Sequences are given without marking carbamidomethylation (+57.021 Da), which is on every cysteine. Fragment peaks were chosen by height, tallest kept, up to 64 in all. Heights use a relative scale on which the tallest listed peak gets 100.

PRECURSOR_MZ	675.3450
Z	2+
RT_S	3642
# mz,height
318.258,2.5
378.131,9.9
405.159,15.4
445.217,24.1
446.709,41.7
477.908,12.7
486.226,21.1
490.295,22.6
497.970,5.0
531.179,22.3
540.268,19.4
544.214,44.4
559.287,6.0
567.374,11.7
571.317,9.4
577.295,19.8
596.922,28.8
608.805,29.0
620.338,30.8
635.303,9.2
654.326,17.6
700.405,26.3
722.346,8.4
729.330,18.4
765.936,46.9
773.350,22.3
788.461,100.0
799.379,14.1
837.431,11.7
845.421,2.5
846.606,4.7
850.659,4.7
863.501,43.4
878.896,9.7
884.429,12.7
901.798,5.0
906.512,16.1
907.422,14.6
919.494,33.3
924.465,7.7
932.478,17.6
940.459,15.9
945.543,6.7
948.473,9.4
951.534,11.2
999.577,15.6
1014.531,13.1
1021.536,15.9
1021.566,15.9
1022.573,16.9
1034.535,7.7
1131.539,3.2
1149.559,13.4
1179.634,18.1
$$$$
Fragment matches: 490.30 is y4+, 788.46 is y7+ +LAN, 919.49 is y8+ +M, 1034.54 is y9+ +D, 1149.56 is y10+ +D, 1131.54 is y10-H2O+, 544.21 is b5-H2O+
First choice: SIDDMLANITTR, probable
Modified residues: none
Formula: C55H96N16O21S
Calculated mass: 1348.6657 Da
Intensity explained: 23%
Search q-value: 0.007
From protein: Sulfurtransferase (CHLRE_13g607050v5, A0A2K3D1J4)
Position in protein: 214-225
Protein's organism: Chlamydomonas reinhardtii
Observed mass: 1348.675 Da
Order taken from the database: S1-I2, L6-N8, I9-R12

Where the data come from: Species sampled: Chlamydomonas reinhardtii. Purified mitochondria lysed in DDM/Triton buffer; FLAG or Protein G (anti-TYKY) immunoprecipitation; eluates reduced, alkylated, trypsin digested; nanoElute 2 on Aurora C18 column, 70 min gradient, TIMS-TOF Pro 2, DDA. enzyme=trypsin. The data come from Q Exactive.